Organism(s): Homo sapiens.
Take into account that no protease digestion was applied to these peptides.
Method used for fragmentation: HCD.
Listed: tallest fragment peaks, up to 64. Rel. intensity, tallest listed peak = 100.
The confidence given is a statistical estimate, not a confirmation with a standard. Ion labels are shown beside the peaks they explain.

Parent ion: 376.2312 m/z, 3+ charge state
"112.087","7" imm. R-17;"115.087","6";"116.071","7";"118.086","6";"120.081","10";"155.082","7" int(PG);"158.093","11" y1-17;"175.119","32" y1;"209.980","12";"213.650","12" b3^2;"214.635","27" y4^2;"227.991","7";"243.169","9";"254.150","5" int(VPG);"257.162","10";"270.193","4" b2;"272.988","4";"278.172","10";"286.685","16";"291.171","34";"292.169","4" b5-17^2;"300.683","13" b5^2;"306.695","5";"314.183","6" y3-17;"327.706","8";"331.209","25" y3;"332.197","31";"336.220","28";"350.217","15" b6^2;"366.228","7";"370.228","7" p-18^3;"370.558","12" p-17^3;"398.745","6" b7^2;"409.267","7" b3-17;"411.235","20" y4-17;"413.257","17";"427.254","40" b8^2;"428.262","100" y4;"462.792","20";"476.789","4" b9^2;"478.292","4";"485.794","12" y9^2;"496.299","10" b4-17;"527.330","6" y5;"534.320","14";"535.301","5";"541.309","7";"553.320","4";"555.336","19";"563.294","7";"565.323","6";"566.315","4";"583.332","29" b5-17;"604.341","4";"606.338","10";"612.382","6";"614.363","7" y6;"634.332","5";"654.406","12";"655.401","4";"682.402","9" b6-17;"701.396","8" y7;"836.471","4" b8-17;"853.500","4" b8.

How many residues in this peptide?
It has 10 residues.

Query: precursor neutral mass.
The value is 1125.672 Da, the product of (m/z − 1.00728) and 3.

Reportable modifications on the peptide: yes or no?
No modifications to list.

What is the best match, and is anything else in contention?
  RLRSSVPGVR (very high, 99%)

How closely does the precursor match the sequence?
The calculated m/z comes out at 376.2316, for an error of -1.2 ppm.

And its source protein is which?
Vimentin (VIM, P08670), residues 69 to 78.

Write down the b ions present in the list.
b2, b3, b5, b6, b7, b8 and b9.

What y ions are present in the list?
y1, y3, y4, y5, y6, y7 and y9.